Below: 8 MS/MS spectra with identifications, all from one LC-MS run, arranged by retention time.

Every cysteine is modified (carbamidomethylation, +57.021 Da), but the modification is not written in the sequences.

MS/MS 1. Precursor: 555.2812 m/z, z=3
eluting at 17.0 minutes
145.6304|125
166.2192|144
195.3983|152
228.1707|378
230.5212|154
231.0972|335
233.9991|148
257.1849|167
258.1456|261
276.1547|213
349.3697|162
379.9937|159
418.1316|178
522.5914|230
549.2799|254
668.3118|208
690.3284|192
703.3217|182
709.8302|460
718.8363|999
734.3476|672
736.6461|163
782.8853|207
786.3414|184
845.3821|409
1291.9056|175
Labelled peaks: {"y2+": 276.1547, "y6+": 734.3476, "y11++": 668.3118, "y12++": 718.8363, "y13++": 782.8853, "b2+": 228.1707, "y2-H2O+": 258.1456, "y7-NH3+": 845.3821, "y12-H2O++": 709.8302, "parent-H2O+++": 549.2799, "TE internal": 231.0972}
Call: VKTETDKQGYTHEK 0.90
Modified residues: none
Calculated monoisotopic mass: 1662.8213 Da
Cleavages seen: 5 of 13

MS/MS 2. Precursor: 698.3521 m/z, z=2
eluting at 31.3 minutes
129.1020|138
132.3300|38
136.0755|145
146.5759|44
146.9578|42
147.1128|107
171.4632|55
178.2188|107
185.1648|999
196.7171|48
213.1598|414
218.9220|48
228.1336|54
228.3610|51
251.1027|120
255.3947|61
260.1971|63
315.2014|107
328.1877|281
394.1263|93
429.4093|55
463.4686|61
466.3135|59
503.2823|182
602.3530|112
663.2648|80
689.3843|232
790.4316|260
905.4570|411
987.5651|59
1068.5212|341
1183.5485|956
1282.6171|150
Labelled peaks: {"y1+": 147.1128, "y2+": 260.1971, "y4+": 503.2823, "y5+": 602.3530, "y6+": 689.3843, "y7+": 790.4316, "y8+": 905.4570, "y9+": 1068.5212, "y10+": 1183.5485, "y11+": 1282.6171, "b2+": 213.1598, "b3+": 328.1877, "y1-H2O+": 129.1020, "a2+": 185.1648, "DYD internal": 394.1263, "Imm-Y": 136.0755}
Call: IVDYDTSVDQLK 0.99
Modified residues: none
Calculated monoisotopic mass: 1394.6929 Da
Cleavages seen: 10 of 11

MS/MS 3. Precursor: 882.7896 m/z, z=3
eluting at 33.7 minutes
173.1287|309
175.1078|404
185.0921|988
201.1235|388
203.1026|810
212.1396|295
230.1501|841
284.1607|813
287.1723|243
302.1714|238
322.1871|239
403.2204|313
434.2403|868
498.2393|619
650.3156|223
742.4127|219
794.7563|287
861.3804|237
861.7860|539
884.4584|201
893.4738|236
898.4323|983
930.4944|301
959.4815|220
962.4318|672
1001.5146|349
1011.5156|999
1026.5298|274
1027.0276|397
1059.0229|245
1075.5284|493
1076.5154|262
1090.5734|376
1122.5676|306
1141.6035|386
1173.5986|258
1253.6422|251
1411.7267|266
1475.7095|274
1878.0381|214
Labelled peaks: {"y4+": 498.2393, "y7+": 861.3804, "y8+": 962.4318, "y9+": 1075.5284, "y13+": 1475.7095, "y20++": 1122.5676, "b2+": 203.1026, "b3+": 302.1714, "b4+": 403.2204, "b9+": 930.4944, "b17++": 893.4738, "y2-CH4SO+": 230.1501, "y3-CH4SO+": 287.1723, "y4-CH4SO+": 434.2403, "y8-CH4SO+": 898.4323, "y9-CH4SO+": 1011.5156, "y11-H2O++": 650.3156, "y13-CH4SO+": 1411.7267, "y20-CH4SO++": 1090.5734, "b2-H2O+": 185.0921, "b3-H2O+": 284.1607, "b10-NH3+": 1026.5298, "a2+": 175.1078, "TV-CO internal": 173.1287, "TV internal": 201.1235}
Call: TTVTKDGLNLQGTNKITFTDFGM(+15.99)K 0.90
Modified residues: oxidation on M23
Calculated monoisotopic mass: 2645.3371 Da
Cleavages seen: 9 of 23

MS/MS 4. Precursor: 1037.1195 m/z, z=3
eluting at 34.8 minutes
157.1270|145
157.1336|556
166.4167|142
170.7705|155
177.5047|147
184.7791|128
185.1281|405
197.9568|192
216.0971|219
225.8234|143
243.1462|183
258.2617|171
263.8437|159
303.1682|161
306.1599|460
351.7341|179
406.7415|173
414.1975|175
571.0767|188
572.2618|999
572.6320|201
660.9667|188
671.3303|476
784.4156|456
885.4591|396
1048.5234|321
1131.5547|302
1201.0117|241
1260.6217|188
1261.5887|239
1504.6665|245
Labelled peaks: {"y2+": 306.1599, "y4+": 572.2618, "y5+": 671.3303, "y6+": 784.4156, "y7+": 885.4591, "y8+": 1048.5234, "b2+": 185.1281, "y12-CH4SO+": 1504.6665, "a2+": 157.1336, "SQ internal": 216.0971, "GVQE internal": 414.1975}
Call: ALSQYGVQENSYSNDEEM(+15.99)YTLVHEMR 0.90
Modified residues: oxidation on M18
Calculated monoisotopic mass: 3108.3441 Da
Cleavages seen: 7 of 25

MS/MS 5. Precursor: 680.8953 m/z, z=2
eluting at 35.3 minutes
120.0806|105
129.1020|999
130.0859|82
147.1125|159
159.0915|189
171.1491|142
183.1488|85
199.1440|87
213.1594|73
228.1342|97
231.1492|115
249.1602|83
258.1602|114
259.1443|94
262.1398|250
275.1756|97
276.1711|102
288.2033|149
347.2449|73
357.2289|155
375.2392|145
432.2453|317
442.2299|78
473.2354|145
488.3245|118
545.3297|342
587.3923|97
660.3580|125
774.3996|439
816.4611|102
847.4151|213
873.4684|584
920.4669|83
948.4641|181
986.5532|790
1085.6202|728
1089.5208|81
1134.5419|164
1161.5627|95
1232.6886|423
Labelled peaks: {"y1+": 147.1125, "y2+": 262.1398, "y4+": 432.2453, "y5+": 545.3297, "y6+": 660.3580, "y7+": 774.3996, "y8+": 873.4684, "y10+": 1085.6202, "y11+": 1232.6886, "b2+": 276.1711, "b3+": 375.2392, "b4+": 488.3245, "b5+": 587.3923, "b7+": 816.4611, "y1-H2O+": 129.1020, "y1-NH3+": 130.0859, "b2-H2O+": 258.1602, "b2-NH3+": 259.1443, "b3-H2O+": 357.2289, "a3+": 347.2449, "VL internal": 213.1594, "LVND internal": 442.2299, "Imm-F": 120.0806}
Call: KFVLVNDLGLDK 0.99
Modified residues: none
Calculated monoisotopic mass: 1359.7762 Da
Cleavages seen: 10 of 11

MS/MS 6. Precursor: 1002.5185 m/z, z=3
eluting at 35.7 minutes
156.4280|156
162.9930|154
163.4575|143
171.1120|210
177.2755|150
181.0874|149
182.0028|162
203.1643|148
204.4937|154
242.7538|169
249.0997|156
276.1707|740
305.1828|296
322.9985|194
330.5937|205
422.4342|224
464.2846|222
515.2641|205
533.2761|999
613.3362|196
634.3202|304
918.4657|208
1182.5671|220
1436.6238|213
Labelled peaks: {"y3+": 305.1828, "y5+": 533.2761, "y6+": 634.3202, "y9+": 918.4657, "y22++": 1182.5671, "b2+": 171.1120, "b9++": 464.2846, "y5-H2O+": 515.2641, "FK internal": 276.1707, "PVATIM internal": 613.3362}
Call: VAFKPVATIMQTQDSLDNKGNITPMTGK 0.90
Modified residues: none
Calculated monoisotopic mass: 3004.5362 Da
Cleavages seen: 7 of 27

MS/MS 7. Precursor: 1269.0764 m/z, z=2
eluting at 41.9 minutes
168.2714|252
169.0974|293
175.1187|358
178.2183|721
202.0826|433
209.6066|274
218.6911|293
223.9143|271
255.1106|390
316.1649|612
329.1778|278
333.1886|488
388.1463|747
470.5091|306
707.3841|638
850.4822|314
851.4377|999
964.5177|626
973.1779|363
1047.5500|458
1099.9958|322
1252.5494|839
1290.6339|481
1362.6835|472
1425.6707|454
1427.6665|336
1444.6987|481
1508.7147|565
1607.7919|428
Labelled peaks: {"y1+": 175.1187, "y3+": 333.1886, "y7+": 707.3841, "y9+": 851.4377, "y10+": 964.5177, "y14+": 1425.6707, "b2+": 202.0826, "b4+": 388.1463, "y3-NH3+": 316.1649, "y15-CH4SO+": 1508.7147, "y16-CH4SO+": 1607.7919, "b3-H2O+": 255.1106, "PA internal": 169.0974}
Call: NSADYPAFVM(+15.99)ANEM(+15.99)LGSGGFLSAR 0.90
Modified residues: oxidation on M10 and oxidation on M14
Calculated monoisotopic mass: 2536.1363 Da
Cleavages seen: 8 of 23

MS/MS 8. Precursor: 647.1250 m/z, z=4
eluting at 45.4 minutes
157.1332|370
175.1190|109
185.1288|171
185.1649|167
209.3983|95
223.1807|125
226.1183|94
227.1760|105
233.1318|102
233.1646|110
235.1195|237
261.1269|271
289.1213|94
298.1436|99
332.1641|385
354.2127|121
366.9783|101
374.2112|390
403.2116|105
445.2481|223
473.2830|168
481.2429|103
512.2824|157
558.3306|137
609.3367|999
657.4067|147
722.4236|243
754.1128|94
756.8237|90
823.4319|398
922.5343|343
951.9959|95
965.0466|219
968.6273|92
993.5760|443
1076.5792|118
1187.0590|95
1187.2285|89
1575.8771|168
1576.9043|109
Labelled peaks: {"y4+": 512.2824, "y5+": 609.3367, "y6+": 722.4236, "y8+": 922.5343, "y9+": 993.5760, "y15+": 1575.8771, "y19++": 965.0466, "b2+": 185.1288, "b3+": 332.1641, "b4+": 445.2481, "b5+": 558.3306, "b6+": 657.4067, "a2+": 157.1332, "PAG internal": 226.1183, "LL internal": 227.1760, "IM(+15.99)-CO internal": 233.1318, "PH internal": 235.1195, "IM(+15.99) internal": 261.1269, "PAGK internal": 354.2127, "IM(+15.99)L internal": 374.2112, "M(+15.99)LLV internal": 473.2830}
Call: AIM(+15.99)LLVPAGKPVDSAIASLLPHLDK 0.90
Modified residues: oxidation on M3
Calculated monoisotopic mass: 2584.4662 Da
Cleavages seen: 11 of 24

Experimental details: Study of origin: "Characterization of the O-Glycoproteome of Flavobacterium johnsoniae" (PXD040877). Source species: Flavobacterium johnsoniae UW101. Sample details: strain: UW101; extract: SDS-PAGE gel bands, trypsin digest. The digesting enzyme was trypsin. Measured on Orbitrap Fusion Lumos.